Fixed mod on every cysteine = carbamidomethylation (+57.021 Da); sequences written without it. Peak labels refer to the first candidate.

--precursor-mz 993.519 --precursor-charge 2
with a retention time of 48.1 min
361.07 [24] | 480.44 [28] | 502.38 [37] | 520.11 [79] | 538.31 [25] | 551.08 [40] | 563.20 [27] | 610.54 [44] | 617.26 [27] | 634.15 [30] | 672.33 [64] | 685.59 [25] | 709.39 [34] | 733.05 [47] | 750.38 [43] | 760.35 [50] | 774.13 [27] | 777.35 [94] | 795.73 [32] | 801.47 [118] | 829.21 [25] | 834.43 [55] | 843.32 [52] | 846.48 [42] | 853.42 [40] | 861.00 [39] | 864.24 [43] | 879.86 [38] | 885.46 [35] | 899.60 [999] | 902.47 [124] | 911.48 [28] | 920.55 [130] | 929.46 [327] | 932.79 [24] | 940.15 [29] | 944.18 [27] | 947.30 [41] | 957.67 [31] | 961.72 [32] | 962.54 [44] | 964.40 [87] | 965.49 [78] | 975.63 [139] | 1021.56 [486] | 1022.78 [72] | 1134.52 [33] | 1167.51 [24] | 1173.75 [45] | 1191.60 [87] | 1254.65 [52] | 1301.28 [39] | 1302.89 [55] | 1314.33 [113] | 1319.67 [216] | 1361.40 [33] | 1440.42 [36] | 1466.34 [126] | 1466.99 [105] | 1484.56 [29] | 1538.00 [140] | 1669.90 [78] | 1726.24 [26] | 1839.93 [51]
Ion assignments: 672.33 [y6]; 801.47 [y7]; 964.40 [y8]; 1021.56 [y9]; 1134.52 [y10]; 1191.60 [y11]; 1319.67 [y12]; 1466.99 [y13]; 1538.00 [y14]; 899.60 [y16(2+)]; 520.11 [b5]; 1314.33 [b12]; 1484.56 [b14]; 1839.93 [b17]; 1173.75 [y11-H2O]; 777.35 [b7-H2O]; 834.43 [b8-H2O]; 1167.51 [b11-H2O]
Leading candidate: TSPYAFQGLGYEGLELLK, very strong
Mods: none; Molecular formula: C93H140N20O28; Bonds covered: 12 of 17; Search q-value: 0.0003

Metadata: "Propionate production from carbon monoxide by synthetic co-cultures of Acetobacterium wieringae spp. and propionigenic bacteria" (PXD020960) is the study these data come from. Species in the dataset: Acetobacterium wieringae and Anaerotignum neopropionicum DSM 3847. The sample: strain: Acetobacterium wieringae strain JM + Anaerotignum neopropionicum DSM 3847; material: cell pellet; treatment: carbon monoxide with 20 mM acetate; medium: basal medium with 1 mM formate, 0.1 g/L yeast extract, 20 mM acetate, CO/N2/CO2 (50:30:20) headspace; time: day 4; extract: SDS lysate, in-gel trypsin digest; fraction: gel slice 1. The enzyme used for digestion was trypsin. Instrument: LTQ Orbitrap, CID. Low-resolution MS/MS; allow 0.5 m/z on fragment masses.